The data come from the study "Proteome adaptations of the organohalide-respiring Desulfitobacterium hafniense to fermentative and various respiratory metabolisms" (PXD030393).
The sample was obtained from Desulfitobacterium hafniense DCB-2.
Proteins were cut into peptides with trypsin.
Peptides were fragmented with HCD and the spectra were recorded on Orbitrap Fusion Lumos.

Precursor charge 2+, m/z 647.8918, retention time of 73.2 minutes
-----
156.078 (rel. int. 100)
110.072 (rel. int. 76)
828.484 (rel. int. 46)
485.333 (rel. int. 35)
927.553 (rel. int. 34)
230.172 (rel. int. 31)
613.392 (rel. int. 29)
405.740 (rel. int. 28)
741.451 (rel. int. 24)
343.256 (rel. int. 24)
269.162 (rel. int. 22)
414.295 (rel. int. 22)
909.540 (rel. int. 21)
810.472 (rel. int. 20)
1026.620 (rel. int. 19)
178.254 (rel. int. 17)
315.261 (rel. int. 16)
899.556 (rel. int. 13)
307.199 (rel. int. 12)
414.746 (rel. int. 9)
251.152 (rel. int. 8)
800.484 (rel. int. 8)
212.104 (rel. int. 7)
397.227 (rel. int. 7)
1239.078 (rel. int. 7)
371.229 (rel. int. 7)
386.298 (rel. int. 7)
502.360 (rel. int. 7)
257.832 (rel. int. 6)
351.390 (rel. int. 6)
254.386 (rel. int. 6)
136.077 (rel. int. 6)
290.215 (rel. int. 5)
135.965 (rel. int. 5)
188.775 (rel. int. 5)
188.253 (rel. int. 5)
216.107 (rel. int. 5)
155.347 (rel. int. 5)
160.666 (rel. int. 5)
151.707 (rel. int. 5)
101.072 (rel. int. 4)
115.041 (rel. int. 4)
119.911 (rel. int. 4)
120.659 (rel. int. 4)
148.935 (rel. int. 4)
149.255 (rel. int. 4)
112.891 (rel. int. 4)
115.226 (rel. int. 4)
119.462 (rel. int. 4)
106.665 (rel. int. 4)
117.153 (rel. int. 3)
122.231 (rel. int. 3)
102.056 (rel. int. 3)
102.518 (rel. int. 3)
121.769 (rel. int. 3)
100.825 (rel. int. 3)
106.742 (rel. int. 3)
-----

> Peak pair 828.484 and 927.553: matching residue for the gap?
Gap of 99.069 observed, consistent with residue mass 99.068 for valine (V).

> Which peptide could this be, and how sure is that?
[TMT6plex]-IAAQQSVVIH
Probability: 99%

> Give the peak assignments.
m/z 101.072: imm. Q
m/z 110.072: imm. H
m/z 156.078: y1
m/z 230.172: tag ion
m/z 251.152: y2-18
m/z 269.162: y2
m/z 315.261: a1
m/z 343.256: b1
m/z 386.298: a2
m/z 414.295: b2
m/z 485.333: b3
m/z 613.392: b4
m/z 741.451: b5
m/z 800.484: a6
m/z 810.472: b6-18
m/z 828.484: b6
m/z 899.556: a7
m/z 909.540: b7-18
m/z 927.553: b7
m/z 1026.620: b8

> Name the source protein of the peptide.
Cysteine-rich domain-containing protein (Dhaf_2911, B8FYL1), residues 224 to 233.

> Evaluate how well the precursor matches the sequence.
Compared with the calculated m/z (647.8877), the error amounts to +6.4 ppm.